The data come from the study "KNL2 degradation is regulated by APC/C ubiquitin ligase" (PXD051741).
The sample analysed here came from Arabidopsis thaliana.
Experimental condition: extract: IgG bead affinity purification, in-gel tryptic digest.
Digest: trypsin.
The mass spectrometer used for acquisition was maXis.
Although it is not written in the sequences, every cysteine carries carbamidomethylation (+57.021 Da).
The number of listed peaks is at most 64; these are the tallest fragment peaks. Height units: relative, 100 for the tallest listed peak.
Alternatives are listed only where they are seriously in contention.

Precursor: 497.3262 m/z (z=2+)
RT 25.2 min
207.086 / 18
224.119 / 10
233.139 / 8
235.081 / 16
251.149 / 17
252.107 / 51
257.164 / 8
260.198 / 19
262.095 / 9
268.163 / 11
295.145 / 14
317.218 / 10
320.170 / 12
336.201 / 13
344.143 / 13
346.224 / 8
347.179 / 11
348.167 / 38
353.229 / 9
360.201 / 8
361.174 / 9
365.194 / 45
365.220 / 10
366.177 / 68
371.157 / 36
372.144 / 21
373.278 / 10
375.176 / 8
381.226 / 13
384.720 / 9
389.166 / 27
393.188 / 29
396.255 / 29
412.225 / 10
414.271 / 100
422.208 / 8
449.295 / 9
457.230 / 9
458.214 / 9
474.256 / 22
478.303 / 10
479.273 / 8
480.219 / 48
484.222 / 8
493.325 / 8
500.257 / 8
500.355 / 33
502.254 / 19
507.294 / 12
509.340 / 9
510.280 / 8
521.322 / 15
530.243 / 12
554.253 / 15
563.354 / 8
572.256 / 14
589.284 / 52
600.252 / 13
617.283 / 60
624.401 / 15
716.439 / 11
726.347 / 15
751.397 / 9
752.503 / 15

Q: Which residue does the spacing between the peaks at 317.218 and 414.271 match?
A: The step is 97.053; proline (P) has residue mass 97.053 and matches it.

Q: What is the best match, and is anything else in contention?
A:
1. QLKPLPGLK - 0.99

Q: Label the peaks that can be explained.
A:
m/z 260.198: y2
m/z 317.218: y3
m/z 414.271: y4
m/z 563.354: b5-NH3
m/z 624.401: y6
m/z 716.439: b7-H2O
m/z 752.503: y7

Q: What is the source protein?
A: Signal recognition particle subunit SRP72 (At1g67680, Q9FXD4), residues 529 to 537; the same sequence is also encoded elsewhere (other genes: 8).

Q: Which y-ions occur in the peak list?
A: y2, y3, y4, y6 and y7.

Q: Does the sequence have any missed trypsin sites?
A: None present.

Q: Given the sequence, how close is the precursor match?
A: The error is -0.4 ppm, given a calculated m/z of 497.3264.